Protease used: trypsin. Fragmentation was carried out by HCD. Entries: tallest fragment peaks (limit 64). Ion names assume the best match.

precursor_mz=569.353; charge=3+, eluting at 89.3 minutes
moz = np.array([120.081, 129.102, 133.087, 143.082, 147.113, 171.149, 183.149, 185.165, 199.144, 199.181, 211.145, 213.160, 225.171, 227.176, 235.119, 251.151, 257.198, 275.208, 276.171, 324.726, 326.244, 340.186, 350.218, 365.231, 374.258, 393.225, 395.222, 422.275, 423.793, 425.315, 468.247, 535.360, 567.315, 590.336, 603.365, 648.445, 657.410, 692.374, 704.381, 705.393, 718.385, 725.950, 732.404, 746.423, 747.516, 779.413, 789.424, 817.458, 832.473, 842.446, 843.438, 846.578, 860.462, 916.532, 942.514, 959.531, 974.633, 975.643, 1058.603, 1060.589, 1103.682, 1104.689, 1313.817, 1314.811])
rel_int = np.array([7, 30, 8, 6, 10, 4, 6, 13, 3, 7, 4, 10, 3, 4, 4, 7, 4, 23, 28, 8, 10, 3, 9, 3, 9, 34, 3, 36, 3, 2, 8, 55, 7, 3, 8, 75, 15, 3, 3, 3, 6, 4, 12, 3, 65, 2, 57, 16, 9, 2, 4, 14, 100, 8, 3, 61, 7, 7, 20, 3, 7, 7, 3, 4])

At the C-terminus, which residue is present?
Lysine, i.e. K.

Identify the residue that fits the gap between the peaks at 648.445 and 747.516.
The interval measures 99.071 and matches valine (V), residue mass 99.068.

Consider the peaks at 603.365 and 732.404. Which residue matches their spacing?
With a residue mass of 129.043, glutamate (E) matches the gap of 129.039.

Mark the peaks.
ion	m/z
imm(F)	120.081
y1-H2O	129.102
b1	143.082
y1	147.113
int VV-CO	171.149
int PL-CO	183.149
int VI-CO	185.165
int VV	199.144
int II-CO	199.181
int PL	211.145
int VI	213.160
int II	227.176
int HP	235.119
int LH	251.151
y2-H2O	257.198
y2	275.208
int FK	276.171
y5 2+	324.726
int VII	326.244
int PLE	340.186
a3	365.231
y6 2+	374.258
b3	393.225
b7 2+	395.222
y3	422.275
y7 2+	423.793
int VVII	425.315
int PLEGA	468.247
y4	535.360
int PLEGAV	567.315
b5	603.365
y5	648.445
y12 2+	657.410
y13 2+	725.950
b6	732.404
y6	747.516
b7	789.424
a8	832.473
b8-H2O	842.446
y7	846.578
b8	860.462
b9	959.531
y9	974.633
y9 M+1	975.643
b10	1058.603
y10	1103.682
y10 M+1	1104.689
y12	1313.817
y12 M+1	1314.811

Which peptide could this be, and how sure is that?
(carb)-VLHPLEGAVVIIFKK
Conf.: 0.99

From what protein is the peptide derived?
CD166 antigen (ALCAM, Q13740), residues 176 to 190.

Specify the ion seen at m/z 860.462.
m/z 860.462 corresponds to b8, i.e. the first 8 residues (VLHPLEGA), charge 1+.

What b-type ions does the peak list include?
b1, b3, b5, b6, b7, b8, b9 and b10.

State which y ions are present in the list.
y1, y2, y3, y4, y5, y6, y7, y9, y10, y12 and y13.